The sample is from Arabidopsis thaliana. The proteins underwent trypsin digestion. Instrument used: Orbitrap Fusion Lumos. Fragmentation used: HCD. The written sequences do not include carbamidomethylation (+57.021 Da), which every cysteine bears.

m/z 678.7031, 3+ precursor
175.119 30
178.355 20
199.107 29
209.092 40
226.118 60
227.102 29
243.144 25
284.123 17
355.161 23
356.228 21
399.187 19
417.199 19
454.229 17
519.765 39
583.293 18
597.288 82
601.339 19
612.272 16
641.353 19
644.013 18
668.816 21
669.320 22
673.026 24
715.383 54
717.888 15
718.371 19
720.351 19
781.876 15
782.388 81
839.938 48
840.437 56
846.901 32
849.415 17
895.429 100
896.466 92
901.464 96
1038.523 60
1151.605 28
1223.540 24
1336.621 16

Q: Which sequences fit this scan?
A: NKLDEGLLLHWNGIQQR (99%)

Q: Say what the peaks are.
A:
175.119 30 y1
178.355 20 unassigned
199.107 29 unassigned
209.092 40 unassigned
226.118 60 b2-NH3
227.102 29 unassigned
243.144 25 b2
284.123 17 unassigned
355.161 23 unassigned
356.228 21 b3
399.187 19 unassigned
417.199 19 unassigned
454.229 17 b4-NH3
519.765 39 y8(2+)
583.293 18 unassigned
597.288 82 unassigned
601.339 19 y5
612.272 16 unassigned
641.353 19 unassigned
644.013 18 unassigned
668.816 21 unassigned
669.320 22 unassigned
673.026 24 parent-NH3(3+)
715.383 54 y6
717.888 15 unassigned
718.371 19 unassigned
720.351 19 unassigned
781.876 15 unassigned
782.388 81 unassigned
839.938 48 y14(2+)
840.437 56 y14(2+)+i
846.901 32 unassigned
849.415 17 unassigned
895.429 100 unassigned
896.466 92 unassigned
901.464 96 y7
1038.523 60 y8
1151.605 28 y9
1223.540 24 unassigned
1336.621 16 unassigned